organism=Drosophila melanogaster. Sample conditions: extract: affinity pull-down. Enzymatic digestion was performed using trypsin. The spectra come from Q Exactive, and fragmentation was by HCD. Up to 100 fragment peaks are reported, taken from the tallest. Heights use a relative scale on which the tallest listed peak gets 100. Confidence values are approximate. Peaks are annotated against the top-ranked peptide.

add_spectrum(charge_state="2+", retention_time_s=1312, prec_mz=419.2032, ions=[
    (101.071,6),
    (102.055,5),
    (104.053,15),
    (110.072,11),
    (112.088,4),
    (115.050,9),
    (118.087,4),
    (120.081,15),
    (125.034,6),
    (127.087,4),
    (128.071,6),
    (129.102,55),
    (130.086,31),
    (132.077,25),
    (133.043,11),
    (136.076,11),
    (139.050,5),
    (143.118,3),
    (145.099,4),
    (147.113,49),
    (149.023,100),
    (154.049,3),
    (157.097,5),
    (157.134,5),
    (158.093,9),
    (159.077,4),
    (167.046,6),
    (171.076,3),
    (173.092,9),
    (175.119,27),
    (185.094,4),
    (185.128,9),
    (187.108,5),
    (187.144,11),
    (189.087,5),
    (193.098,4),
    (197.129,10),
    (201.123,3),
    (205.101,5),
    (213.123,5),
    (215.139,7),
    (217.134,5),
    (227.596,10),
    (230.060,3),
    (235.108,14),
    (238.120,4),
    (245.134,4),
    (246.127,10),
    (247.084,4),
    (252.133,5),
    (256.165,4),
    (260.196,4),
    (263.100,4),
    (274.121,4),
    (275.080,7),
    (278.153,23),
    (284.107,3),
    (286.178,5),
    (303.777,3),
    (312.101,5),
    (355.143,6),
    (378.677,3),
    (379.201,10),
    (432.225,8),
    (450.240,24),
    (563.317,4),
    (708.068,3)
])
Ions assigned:
  147.11 y1
  278.15 y2
  379.20 y3
  450.24 y4
  563.32 y5
  275.08 b2
  129.10 y1-H2O
  130.09 y1-NH3
  432.23 y4-H2O
  247.08 a2
  286.18 internal-IAT
  104.05 Imm-M
  133.04 Imm-C(cam)
Likeliest peptide: NC(cam)IATMK - 0.99
Modified residues: carbamidomethylation on C2
Molecular formula: C33H60N10O11S2
Explained intensity: 35%
Bonds covered: 5 of 6